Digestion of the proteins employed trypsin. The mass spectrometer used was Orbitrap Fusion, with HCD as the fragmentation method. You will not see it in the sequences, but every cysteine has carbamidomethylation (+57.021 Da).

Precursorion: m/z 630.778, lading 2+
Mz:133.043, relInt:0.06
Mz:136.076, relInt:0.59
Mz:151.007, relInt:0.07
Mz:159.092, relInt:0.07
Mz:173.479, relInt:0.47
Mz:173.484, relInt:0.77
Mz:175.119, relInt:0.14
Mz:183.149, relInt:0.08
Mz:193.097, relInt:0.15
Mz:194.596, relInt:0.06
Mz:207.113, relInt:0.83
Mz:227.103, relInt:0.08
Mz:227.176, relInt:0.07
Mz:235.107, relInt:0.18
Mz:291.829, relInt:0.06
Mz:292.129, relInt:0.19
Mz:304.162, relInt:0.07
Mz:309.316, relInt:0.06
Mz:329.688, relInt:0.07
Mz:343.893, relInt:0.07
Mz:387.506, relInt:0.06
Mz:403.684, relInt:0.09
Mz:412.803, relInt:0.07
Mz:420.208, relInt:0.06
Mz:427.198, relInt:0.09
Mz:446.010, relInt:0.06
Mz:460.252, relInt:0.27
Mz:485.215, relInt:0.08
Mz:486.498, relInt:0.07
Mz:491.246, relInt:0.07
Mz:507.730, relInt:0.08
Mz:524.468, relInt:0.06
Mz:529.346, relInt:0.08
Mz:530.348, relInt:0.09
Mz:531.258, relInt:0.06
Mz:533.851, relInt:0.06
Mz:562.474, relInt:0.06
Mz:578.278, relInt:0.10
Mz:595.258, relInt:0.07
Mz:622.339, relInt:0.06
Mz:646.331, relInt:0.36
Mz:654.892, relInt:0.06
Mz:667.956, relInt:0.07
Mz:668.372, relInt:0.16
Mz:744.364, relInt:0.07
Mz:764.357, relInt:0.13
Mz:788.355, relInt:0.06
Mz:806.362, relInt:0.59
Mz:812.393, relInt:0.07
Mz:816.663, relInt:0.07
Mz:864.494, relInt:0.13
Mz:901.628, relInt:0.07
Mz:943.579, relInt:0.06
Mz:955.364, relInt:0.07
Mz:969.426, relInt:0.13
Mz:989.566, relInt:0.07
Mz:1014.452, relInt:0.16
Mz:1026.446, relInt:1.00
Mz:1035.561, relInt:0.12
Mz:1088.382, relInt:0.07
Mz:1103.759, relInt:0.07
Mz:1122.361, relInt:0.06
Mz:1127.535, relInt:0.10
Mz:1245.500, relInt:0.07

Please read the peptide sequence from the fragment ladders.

With a charge of 2+, the precursor at m/z 630.778 amounts to 1259.541 Da as a neutral molecule.

y ladder (C-terminus first), start = water + proton (19.018):
y1 175.119: +156.101 = R
y2 304.162: +129.043 = E
y ion 460.252: +156.090 = perhaps R, or G + V (order unknown)
y ion 646.331: +186.079 = W
y ion 806.362: +160.031 = C(+57.02)
y ion 969.426: +163.064 = Y
y ion 1026.446: +57.020 = G
End of the y ladder to MH+: 234.10 = perhaps A + Y, or F + S, or H + P (order unknown)

b ladder, read from the N-terminal end, beginning with a proton (1.007):
b2 235.107: +234.100 = perhaps A + Y, or F + S, or H + P (order unknown)
b3 292.129: +57.022 = G

Result: [234.100 Da]GYCW[156.090 Da]ER, incomplete where a mass is shown.

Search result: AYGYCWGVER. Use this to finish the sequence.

234.100 = AY (calculated 234.100)
156.090 = GV (calculated 156.090)
Whole peptide: calculated 1259.539 Da, measured 1259.541.

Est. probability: 99%
Peak assignments:
| m/z | ion |
|---|---|
| 133.04 | immonium C(cam) |
| 136.08 | immonium Y |
| 159.09 | immonium W |
| 175.12 | y1 |
| 207.11 | a2 |
| 235.11 | b2 |
| 292.13 | b3 |
| 304.16 | y2 |
| 403.68 | y6^2+ |
| 460.25 | y4 |
| 485.22 | y7^2+ |
| 595.26 | y9^2+ |
| 646.33 | y5 |
| 788.36 | y6-18 |
| 806.36 | y6 |
| 969.43 | y7 |
| 1026.45 | y8 |